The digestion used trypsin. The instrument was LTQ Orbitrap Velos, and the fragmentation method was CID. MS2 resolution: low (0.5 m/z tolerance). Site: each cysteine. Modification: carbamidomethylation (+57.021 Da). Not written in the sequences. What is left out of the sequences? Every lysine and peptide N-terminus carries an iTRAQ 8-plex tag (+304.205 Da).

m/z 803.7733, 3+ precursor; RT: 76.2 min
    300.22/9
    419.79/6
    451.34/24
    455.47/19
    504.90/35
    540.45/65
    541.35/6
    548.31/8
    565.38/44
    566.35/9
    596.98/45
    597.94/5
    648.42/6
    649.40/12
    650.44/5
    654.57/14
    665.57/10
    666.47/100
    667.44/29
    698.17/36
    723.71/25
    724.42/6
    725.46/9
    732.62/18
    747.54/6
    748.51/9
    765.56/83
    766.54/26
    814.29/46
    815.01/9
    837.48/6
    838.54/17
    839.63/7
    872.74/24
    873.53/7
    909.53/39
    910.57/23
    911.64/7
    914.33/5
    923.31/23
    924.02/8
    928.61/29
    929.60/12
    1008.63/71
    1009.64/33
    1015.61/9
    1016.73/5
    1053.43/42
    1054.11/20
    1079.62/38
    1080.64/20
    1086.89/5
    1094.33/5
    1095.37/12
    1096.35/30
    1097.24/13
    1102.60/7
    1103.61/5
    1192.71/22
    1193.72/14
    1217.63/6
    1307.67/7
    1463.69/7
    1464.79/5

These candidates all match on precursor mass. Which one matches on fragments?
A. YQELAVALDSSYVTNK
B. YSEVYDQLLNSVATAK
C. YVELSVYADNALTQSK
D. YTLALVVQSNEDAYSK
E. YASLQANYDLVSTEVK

Final answer: A, YQELAVALDSSYVTNK. Ion matches (b and y): 16 for A, 4 for B, 2 for C, 5 for D and 4 for E.

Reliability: secure, 99%
Ions assigned:
- 419.79: b4^2
- 451.34: y1
- 455.47: b5^2
- 504.90: b6^2
- 540.45: b7^2
- 548.31: y2-NH3
- 565.38: y2
- 566.35: y2 M+1
- 596.98: b8^2
- 648.42: y3-H2O
- 649.40: y3-NH3
- 650.44: y3-NH3 M+1
- 654.57: b9^2
- 666.47: y3
- 667.44: y3 M+1
- 698.17: b10^2
- 725.46: b3
- 732.62: b11-H2O^2
- 747.54: y4-H2O
- 748.51: y4-NH3
- 765.56: y4
- 766.54: y4 M+1
- 814.29: b12-H2O^2
- 838.54: b4
- 839.63: b4 M+1
- 872.74: b13^2
- 909.53: b5
- 923.31: b14^2
- 928.61: y5
- 929.60: y5 M+1
- 1008.63: b6
- 1009.64: b6 M+1
- 1015.61: y6
- 1016.73: y6 M+1
- 1079.62: b7
- 1080.64: b7 M+1
- 1102.60: y7
- 1103.61: y7 M+1
- 1192.71: b8
- 1193.72: b8 M+1
- 1217.63: y8
- 1307.67: b9